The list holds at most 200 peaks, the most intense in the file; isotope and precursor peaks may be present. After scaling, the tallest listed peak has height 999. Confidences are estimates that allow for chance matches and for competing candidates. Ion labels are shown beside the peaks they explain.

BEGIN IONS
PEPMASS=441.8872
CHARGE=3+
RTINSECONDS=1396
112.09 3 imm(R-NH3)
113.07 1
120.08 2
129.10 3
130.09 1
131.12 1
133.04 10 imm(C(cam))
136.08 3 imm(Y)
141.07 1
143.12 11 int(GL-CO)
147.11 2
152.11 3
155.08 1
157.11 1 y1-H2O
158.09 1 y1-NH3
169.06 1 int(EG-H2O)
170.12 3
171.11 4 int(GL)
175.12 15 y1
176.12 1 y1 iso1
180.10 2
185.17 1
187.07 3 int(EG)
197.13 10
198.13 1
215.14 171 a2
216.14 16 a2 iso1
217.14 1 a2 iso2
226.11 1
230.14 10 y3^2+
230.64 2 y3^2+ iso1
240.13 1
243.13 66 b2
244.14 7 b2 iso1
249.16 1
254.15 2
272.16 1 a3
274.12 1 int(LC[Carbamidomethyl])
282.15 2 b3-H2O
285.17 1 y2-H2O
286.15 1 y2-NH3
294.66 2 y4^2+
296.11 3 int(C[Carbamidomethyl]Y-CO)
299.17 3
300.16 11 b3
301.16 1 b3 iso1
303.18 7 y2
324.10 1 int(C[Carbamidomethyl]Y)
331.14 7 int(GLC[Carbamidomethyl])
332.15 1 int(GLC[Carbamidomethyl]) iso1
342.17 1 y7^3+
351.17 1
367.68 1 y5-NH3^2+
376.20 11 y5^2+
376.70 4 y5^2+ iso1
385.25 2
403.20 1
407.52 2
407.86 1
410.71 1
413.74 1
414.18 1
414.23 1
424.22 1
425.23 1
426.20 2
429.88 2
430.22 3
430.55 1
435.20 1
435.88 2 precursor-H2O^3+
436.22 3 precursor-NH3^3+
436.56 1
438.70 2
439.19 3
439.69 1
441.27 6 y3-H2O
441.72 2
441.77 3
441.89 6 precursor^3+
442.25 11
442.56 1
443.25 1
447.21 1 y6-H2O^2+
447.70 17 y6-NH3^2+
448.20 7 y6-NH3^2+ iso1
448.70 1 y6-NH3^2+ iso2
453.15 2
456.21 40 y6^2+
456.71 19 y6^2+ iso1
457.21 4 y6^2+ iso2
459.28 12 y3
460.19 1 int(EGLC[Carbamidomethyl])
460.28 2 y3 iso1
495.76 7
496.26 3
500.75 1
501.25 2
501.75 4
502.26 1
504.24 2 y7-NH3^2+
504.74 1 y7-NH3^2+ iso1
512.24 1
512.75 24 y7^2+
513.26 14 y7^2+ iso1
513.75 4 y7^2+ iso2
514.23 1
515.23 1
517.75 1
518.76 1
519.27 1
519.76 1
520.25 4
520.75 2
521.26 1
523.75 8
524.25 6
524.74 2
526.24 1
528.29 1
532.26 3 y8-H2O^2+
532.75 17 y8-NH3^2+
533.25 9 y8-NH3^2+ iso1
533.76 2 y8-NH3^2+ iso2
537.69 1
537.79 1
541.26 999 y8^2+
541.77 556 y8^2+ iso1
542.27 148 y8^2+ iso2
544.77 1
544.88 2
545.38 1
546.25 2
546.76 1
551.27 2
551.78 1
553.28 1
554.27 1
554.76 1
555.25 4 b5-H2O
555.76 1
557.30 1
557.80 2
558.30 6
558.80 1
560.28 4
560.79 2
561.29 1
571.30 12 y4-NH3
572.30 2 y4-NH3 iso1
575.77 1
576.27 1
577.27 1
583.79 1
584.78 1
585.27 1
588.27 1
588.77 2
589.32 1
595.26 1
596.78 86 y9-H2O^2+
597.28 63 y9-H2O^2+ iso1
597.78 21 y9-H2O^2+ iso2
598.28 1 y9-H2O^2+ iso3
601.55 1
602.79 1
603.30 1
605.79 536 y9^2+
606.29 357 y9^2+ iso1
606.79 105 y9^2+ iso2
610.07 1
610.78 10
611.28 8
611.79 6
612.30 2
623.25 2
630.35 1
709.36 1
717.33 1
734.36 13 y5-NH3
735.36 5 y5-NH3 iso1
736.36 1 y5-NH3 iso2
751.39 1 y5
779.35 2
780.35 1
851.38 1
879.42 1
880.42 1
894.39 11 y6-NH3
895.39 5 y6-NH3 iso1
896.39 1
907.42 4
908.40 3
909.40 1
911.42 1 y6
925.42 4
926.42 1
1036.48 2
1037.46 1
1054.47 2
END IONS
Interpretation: LEGLC[Carbamidomethyl]YERQR
Confidence: 99%
Other possibilities: none found
Mods: carbamidomethylation on C5
Elemental formula: C55H90N18O18S
Precursor mass error: -0.3 ppm
Measured neutral mass: 1322.640 Da
Stretches of unproven order: none

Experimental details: Sample conditions: run type: standard. The spectra were recorded with HCD fragmentation. The sample consists of synthetic peptides.